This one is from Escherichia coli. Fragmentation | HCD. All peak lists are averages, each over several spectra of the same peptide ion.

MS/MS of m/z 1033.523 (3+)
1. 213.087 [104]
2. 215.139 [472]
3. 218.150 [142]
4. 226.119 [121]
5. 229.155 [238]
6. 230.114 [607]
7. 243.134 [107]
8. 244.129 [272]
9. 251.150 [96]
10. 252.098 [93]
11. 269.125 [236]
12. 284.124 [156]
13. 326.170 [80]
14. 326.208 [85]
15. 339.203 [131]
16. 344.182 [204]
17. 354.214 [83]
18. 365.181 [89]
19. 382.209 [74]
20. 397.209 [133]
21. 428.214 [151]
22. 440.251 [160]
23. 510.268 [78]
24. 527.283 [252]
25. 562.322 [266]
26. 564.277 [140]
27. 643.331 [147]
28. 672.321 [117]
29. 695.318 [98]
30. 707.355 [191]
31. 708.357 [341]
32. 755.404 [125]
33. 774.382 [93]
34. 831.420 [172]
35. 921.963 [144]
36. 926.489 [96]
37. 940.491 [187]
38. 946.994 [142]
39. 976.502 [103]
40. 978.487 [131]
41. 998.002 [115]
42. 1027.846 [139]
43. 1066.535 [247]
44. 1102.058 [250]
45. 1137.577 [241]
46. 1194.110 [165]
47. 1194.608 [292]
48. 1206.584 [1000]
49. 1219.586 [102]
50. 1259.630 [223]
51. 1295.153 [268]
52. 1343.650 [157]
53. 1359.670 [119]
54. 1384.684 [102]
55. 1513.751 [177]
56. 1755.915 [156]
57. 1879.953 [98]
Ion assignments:
y2 +AK: 218.15
y6: 562.32
y9 +GPD: 831.42
y10 +F: 978.49
y12 +PM: 1206.58
y13 +H: 1343.65
y13²⁺: 672.32
y15 +GL: 1513.75
y19: 1879.95
y19²⁺: 940.49
y20²⁺ +D: 998.00
y21²⁺ +H: 1066.54
y22²⁺ +A: 1102.06
y23²⁺ +A: 1137.58
y24²⁺ +L: 1194.11
y25²⁺ +M: 1259.63
y26²⁺ +A: 1295.15
y29³⁺ +PLQ: 976.50
b3 +NGP: 269.13
b4 +L: 382.21
b5 +Q: 510.27
b12: 1219.59
b18: 1755.92
b19²⁺ +H: 946.99
b28²⁺: 1384.68
b3-NH3: 252.10
b4-NH3: 365.18
b6-NH3: 564.28
b7-NH3: 695.32
a4: 354.21
precursor-NH3³⁺: 1027.85
int(PD): 213.09
int(LH): 251.15
int(PLQ): 339.20
y24²⁺+i: 1194.61
Call: NGPLQAMLAAHDGPVLGLHPMFGPDSGSLAK (0.99)
Chemical formula: C137H216N38O40S2
Calculated mass: 3097.5477 Da
Matched intensity: 59%
Cleavages seen: 19 of 30
Residues the ladder does not order: N1-G2, G13-L16, G17-L18, P20-M21, G23-D25, S26-S28, A30-K31